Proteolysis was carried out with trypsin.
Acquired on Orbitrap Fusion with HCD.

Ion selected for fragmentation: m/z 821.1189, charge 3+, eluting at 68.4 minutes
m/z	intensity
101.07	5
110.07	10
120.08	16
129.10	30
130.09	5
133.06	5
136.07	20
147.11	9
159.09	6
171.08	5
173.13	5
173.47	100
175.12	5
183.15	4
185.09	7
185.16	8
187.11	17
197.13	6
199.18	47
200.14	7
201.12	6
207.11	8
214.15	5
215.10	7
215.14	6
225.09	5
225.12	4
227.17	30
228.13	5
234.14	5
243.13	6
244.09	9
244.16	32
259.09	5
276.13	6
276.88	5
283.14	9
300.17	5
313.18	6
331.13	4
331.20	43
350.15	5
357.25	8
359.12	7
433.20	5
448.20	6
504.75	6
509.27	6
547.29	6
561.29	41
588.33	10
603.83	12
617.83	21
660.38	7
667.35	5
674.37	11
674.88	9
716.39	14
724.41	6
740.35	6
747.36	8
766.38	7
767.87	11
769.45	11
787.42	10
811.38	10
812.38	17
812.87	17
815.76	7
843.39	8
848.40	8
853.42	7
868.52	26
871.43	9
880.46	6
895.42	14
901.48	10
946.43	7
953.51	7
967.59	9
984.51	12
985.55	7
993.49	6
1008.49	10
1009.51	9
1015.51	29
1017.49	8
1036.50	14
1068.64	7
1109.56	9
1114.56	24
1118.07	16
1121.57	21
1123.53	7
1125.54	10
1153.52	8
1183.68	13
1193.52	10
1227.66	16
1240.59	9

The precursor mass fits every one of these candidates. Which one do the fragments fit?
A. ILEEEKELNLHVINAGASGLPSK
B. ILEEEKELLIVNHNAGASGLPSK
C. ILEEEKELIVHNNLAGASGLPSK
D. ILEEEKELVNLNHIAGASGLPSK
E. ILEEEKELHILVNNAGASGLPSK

(E)

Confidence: 99%
Matched peaks:
m/z 110.07: immonium H
m/z 129.10: y1-H2O+
m/z 130.09: y1-NH3+
m/z 147.11: y1+
m/z 199.18: a2+
m/z 227.17: b2+
m/z 234.14: y2+
m/z 313.18: y3-H2O+
m/z 331.20: y3+
m/z 561.29: b9++
m/z 588.33: y6+
m/z 617.83: b10++
m/z 674.37: b11++
m/z 716.39: y8+
m/z 787.42: y9+
m/z 853.42: b7-H2O+
m/z 871.43: b7+
m/z 984.51: b8+
m/z 1015.51: y11+
m/z 1109.56: y21-NH3++
m/z 1114.56: y12+
m/z 1118.07: y21++
m/z 1121.57: b9+
m/z 1227.66: y13+